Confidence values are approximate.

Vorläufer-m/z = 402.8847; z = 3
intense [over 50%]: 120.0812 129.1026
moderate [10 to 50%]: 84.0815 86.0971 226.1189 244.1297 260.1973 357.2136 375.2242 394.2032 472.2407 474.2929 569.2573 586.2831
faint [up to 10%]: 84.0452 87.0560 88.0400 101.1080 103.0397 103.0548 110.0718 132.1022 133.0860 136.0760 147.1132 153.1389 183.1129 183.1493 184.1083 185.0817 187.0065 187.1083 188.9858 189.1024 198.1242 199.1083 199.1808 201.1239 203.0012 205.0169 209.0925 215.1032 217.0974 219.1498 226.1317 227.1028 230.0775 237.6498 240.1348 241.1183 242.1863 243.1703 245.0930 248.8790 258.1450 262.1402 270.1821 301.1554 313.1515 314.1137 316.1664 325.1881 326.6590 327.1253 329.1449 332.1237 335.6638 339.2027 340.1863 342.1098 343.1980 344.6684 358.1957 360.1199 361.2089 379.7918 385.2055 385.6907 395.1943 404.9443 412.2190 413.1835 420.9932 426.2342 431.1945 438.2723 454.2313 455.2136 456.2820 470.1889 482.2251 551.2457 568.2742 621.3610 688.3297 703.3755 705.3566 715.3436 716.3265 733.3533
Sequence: KEVDNFVDKL
Probability correct: 0.99
PTMs: none | Theoretical neutral mass: 1205.6292 Da | Precursor error: +2.5 ppm | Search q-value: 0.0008 | Protein match: Coatomer subunit delta (ARCN1, P48444) | Location: 233-242 | Precursor neutral mass: 1205.632 Da
Fragment annotation: y1+ 132.1022, y2+ 260.1973, y3+ 375.2242, y4+ 474.2929, y4++ 237.6498, y5+ 621.3610, b2+ 258.1450, b3+ 357.2136, b4+ 472.2407, b5+ 586.2831, b6+ 733.3533, y2-H2O+ 242.1863, y2-NH3+ 243.1703, y3-NH3+ 358.1957, y4-H2O+ 456.2820, b2-H2O+ 240.1348, b2-NH3+ 241.1183, b3-H2O+ 339.2027, b3-NH3+ 340.1863, b4-H2O+ 454.2313, b4-NH3+ 455.2136, b5-H2O+ 568.2742, b5-NH3+ 569.2573, b6-H2O+ 715.3436, b6-NH3+ 716.3265, a1+ 101.1080, a6+ 705.3566, VD-CO internal 187.1083, VD internal 215.1032, DN internal 230.0775, DK internal 244.1297, VDN internal 329.1449, VDK internal 343.1980, immonium E-H2O 84.0452, immonium K-NH3 84.0815, immonium L/I 86.0971, immonium N 87.0560, immonium D 88.0400, immonium F 120.0812

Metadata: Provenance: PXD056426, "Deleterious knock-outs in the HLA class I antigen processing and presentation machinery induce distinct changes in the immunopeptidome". The sample material stems from Homo sapiens. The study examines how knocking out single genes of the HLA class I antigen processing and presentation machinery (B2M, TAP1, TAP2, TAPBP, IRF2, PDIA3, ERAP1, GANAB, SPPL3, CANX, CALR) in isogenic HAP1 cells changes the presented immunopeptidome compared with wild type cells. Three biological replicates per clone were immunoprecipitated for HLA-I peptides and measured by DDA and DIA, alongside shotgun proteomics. Was there a digestion step? No, the peptides were measured without protease treatment. How were the spectra acquired? On Q Exactive HF, using HCD.